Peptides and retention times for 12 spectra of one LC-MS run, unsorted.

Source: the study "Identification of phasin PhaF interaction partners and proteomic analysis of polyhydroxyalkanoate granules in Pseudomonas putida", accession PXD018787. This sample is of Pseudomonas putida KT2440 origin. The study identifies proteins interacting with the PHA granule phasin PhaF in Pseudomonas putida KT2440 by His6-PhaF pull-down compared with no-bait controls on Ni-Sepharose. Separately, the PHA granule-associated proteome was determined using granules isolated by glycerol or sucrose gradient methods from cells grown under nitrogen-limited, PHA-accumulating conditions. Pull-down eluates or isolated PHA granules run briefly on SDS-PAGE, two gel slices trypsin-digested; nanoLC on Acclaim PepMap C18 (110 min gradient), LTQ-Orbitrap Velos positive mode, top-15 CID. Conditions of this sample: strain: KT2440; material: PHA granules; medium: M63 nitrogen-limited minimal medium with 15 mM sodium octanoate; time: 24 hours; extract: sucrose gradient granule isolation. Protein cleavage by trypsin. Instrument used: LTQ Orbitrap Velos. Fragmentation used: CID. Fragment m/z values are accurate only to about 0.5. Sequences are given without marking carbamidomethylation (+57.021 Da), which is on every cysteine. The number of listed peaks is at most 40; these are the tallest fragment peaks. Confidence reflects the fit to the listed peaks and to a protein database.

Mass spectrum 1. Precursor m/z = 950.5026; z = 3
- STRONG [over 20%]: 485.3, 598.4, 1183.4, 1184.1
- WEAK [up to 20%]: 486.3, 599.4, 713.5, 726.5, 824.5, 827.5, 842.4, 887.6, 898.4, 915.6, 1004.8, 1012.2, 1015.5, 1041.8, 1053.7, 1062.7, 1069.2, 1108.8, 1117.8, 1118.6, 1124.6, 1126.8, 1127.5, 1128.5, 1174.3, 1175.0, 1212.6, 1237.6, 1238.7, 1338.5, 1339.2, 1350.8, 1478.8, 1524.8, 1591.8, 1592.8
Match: GIIAAGTEEPNAILQIGSSEATQIPNVR
Posterior probability: 99%
Marked peaks:
mz,ion
1183.4,b24++
485.3,y4
598.4,y5
1126.8,b23++
1174.3,b24-H2O++
1338.5,b27++
1117.8,b23-H2O++
486.3,y4 13C
842.4,b9
599.4,y5 13C
827.5,y7
1062.7,b22++
1237.6,b13
898.4,y8
1591.8,b16
1212.6,y23++
1004.8,y19++
1238.7,b13 13C
726.5,y6
1012.2,b21++
1069.2,y20++
1592.8,b16 13C
1350.8,b14
824.5,b9-H2O
713.5,b8
1478.8,b15
tR = 62.6 min

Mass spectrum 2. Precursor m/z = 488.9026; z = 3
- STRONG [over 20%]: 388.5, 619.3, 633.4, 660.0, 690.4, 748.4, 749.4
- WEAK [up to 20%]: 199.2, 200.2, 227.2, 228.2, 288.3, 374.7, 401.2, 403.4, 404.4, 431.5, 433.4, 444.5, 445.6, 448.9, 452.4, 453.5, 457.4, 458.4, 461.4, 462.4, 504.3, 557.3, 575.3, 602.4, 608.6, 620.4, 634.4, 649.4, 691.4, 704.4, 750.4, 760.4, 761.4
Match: RFEAADAAYHADK
Posterior probability: 90%
Marked peaks:
mz,ion
690.4,b6
633.4,y5
660.0,b12++
388.5,y7++
761.4,b7
704.4,y6
575.3,b5
691.4,b6 13C
504.3,b4
602.4,b11++
557.3,b5-H2O
634.4,y5 13C
433.4,b3
288.3,b5++
tR = 27.6 min

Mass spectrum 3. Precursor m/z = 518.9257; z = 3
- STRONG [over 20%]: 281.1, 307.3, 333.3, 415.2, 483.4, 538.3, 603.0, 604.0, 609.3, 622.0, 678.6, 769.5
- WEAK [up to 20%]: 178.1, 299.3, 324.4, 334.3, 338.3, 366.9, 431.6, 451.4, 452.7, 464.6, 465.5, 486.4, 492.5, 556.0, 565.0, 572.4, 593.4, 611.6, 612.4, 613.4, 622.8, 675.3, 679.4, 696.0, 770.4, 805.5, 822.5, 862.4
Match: QALNEHGPVFEWK
Posterior probability: 99%
Marked peaks:
mz,ion
603.0,b11-H2O++
622.0,y10++
333.3,y2
678.6,y11++
538.3,b5-H2O or b10-H2O++
609.3,y4
415.2,b8-H2O++ or y10+++
862.4,y7
452.7,y11+++
338.3,b6-H2O++
366.9,b7-H2O++
565.0,y9++
805.5,y6
696.0,b12-H2O++
tR = 45.0 min

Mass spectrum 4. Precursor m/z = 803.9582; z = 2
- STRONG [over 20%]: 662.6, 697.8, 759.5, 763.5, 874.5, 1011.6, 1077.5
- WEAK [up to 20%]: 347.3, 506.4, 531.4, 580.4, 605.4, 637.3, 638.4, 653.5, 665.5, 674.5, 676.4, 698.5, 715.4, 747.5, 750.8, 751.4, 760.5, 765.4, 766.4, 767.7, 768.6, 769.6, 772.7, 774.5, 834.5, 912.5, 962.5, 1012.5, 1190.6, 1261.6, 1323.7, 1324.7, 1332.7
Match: LGIPSKHDVEALSIK
Posterior probability: 99%
Marked peaks:
mz,ion
662.6,y12++
1011.6,y9
759.5,y7
874.5,y8
1012.5,y9 13C
506.4,y9++
760.5,y7 13C
1323.7,y12
347.3,y3
531.4,y5
1324.7,y12 13C
715.4,b7-H2O
747.5,y14++
674.5,b13++
tR = 41.8 min

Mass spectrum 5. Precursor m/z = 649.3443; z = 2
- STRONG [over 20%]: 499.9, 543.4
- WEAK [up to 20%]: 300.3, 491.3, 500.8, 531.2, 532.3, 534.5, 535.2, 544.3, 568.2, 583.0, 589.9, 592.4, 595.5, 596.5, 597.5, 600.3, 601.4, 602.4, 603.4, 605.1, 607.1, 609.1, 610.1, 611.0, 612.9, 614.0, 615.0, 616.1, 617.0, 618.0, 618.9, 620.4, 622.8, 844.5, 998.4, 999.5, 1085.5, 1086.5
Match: LVSPGNQAGAGQAK
Posterior probability: 99%
Marked peaks:
mz,ion
543.4,y12++
499.9,y11++
998.4,y11
534.5,y12-H2O++
1085.5,y12
531.2,y6
602.4,y7
999.5,y11 13C
300.3,b3
1086.5,y12 13C
568.2,b6
532.3,y6 13C
844.5,y9
tR = 23.9 min

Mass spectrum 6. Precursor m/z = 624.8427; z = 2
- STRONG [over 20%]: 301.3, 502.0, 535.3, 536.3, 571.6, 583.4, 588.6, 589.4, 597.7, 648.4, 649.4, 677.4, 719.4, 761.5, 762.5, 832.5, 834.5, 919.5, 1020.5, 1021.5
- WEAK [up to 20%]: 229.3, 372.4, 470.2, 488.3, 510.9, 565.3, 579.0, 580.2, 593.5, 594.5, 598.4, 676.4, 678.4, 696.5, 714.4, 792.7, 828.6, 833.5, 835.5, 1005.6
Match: VETSALLYAGPK
Posterior probability: 99%
Marked peaks:
mz,ion
761.5,y7
535.3,y5
1020.5,y10
502.0,y10-H2O++
648.4,y6
762.5,y7 13C
1021.5,y10 13C
832.5,y8
919.5,y9
583.4,b6-H2O
649.4,y6 13C
301.3,y3
536.3,y5 13C
714.4,b7
229.3,b2
510.9,y10++
696.5,b7-H2O
372.4,y4
470.2,b5-H2O
488.3,b5
833.5,y8 13C
1005.6,b10
tR = 43.5 min

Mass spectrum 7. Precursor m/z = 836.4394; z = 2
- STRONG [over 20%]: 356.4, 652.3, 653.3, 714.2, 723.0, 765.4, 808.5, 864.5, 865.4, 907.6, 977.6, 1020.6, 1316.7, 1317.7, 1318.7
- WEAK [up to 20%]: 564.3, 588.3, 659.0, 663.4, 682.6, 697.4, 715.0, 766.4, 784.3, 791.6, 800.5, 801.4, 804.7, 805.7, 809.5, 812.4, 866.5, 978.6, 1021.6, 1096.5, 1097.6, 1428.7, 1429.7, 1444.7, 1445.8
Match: VQQPELIVLGM[Oxidation]GM[Oxidation]PK
Posterior probability: 99%
Marked peaks:
mz,ion
1316.7,y12
1317.7,y12 13C
714.2,y13-H2O++
652.3,y6
864.5,y8
765.4,y7
1020.6,b9
865.4,y8 13C
977.6,y9
808.5,b7
723.0,y13++
653.3,y6 13C
907.6,b8
356.4,b3
978.6,y9 13C
766.4,y7 13C
1021.6,b9 13C
564.3,b5-H2O
659.0,y12++
809.5,b7 13C
791.6,b7-NH3
1444.7,y13
1445.8,y13 13C
1428.7,b13
1429.7,b13 13C
tR = 48.7 min

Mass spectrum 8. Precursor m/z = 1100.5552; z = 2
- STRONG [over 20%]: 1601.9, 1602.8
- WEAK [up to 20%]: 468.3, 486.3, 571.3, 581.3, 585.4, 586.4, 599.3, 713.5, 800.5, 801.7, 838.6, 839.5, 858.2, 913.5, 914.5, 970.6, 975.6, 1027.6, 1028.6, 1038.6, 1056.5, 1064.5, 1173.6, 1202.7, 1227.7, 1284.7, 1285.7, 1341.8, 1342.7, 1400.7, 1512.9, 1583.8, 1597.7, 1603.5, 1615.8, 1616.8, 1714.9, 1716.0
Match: EGVEALPYGGEAGGLSGAPVLEK
Posterior probability: 99%
Marked peaks:
mz,ion
1601.9,y17
1602.8,y17 13C
801.7,y17++
585.4,y5
1027.6,y11
1341.8,y15
800.5,y8
858.2,y18++
1615.8,b18
1284.7,y14
1342.7,y15 13C
599.3,b6
970.6,y10
713.5,y7
1714.9,y18
1028.6,y11 13C
1616.8,b18 13C
1716.0,y18 13C
571.3,a6
468.3,b5-H2O
1202.7,a13
1400.7,b15
913.5,y9
486.3,b5
586.4,y5 13C
1285.7,y14 13C
1227.7,y13
1597.7,b18-H2O
1583.8,y17-H2O
581.3,b6-H2O
914.5,y9 13C
1173.6,b12
tR = 53.6 min

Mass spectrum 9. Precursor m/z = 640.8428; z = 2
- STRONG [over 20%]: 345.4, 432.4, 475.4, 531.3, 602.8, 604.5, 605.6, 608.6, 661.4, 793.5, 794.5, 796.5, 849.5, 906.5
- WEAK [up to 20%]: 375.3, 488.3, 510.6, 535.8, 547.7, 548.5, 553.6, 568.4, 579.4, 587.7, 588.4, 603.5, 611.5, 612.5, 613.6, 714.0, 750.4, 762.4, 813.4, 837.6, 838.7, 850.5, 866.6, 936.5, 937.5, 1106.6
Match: SSAEIYVVSAVR
Posterior probability: 99%
Marked peaks:
mz,ion
793.5,y7
432.4,y4
531.3,y5
906.5,y8
849.5,b8
794.5,y7 13C
345.4,y3
750.4,b7
936.5,b9
1106.6,y10 or b11
850.5,b8 13C
488.3,b5
612.5,y6-H2O
375.3,b4
937.5,b9 13C
tR = 45.0 min

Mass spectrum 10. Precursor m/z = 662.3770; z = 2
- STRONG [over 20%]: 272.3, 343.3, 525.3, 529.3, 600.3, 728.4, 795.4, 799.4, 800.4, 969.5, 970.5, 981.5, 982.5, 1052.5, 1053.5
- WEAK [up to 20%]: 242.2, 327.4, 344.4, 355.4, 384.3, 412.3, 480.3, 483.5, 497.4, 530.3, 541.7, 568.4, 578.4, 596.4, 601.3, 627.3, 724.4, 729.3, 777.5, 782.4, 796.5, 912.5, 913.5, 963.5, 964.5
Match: AGLIGLAQAWAPR
Posterior probability: 99%
Marked peaks:
mz,ion
981.5,b10
343.3,y3
799.4,y7
969.5,y9
1052.5,b11
529.3,y4
728.4,y6
600.3,y5
982.5,b10 13C
272.3,y2
795.4,b9
1053.5,b11 13C
525.3,b6
970.5,y9 13C
800.4,y7 13C
596.4,b7
724.4,b8
912.5,y8
729.3,y6 13C
412.3,b5
497.4,a6
541.7,y10++
963.5,b10-H2O
601.3,y5 13C
530.3,y4 13C
568.4,a7
796.5,b9 13C
327.4,a4
913.5,y8 13C
578.4,b7-H2O
777.5,b9-H2O
355.4,b4
384.3,a5
242.2,b3
782.4,y7-NH3
tR = 61.7 min

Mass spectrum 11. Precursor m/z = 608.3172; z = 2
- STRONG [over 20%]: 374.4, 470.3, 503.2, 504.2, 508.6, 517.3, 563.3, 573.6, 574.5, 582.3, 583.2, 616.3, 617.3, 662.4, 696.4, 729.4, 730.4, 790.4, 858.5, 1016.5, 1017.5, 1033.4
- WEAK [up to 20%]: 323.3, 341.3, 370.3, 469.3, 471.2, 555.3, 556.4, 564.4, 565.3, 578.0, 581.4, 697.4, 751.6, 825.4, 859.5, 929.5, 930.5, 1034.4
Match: QASAELLEQAR
Posterior probability: 99%
Marked peaks:
mz,ion
503.2,y4
616.3,y5
729.4,y6
1016.5,y9
1017.5,y9 13C
858.5,y7
730.4,y6 13C
374.4,y3
504.2,y4 13C
696.4,b7-NH3
617.3,y5 13C
582.3,b6-H2O
929.5,y8
859.5,y7 13C
341.3,b4-NH3
930.5,y8 13C
825.4,b8-NH3
697.4,b7-NH3 13C
tR = 36.8 min

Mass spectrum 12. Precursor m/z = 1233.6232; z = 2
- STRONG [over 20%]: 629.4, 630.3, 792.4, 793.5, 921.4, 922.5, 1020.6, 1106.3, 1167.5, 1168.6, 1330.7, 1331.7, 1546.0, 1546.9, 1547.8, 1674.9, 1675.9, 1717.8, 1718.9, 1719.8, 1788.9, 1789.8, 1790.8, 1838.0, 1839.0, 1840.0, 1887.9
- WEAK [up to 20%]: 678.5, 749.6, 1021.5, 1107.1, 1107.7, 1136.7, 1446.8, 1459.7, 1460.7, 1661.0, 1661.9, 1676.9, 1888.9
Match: ALAPLIVAGNSEYFVEYPEDIR
Posterior probability: 99%
Marked peaks:
mz,ion
921.4,y7
792.4,y6
629.4,y5
1020.6,y8
1718.9,y14 13C
1839.0,b17 13C
1546.9,y12
1675.9,b16 13C
793.5,y6 13C
1717.8,y14
922.5,y7 13C
1674.9,b16
1106.3,y19++
1330.7,y10
1546.0,b15
1167.5,y9
1838.0,b17
1547.8,y12 13C
1789.8,y15 13C
1887.9,y16
1331.7,y10 13C
1788.9,y15
630.3,y5 13C
1888.9,y16 13C
1021.5,y8 13C
749.6,b8
1459.7,y11
1460.7,y11 13C
678.5,b7
1136.7,b12
1446.8,b14
1661.0,y13
tR = 66.6 min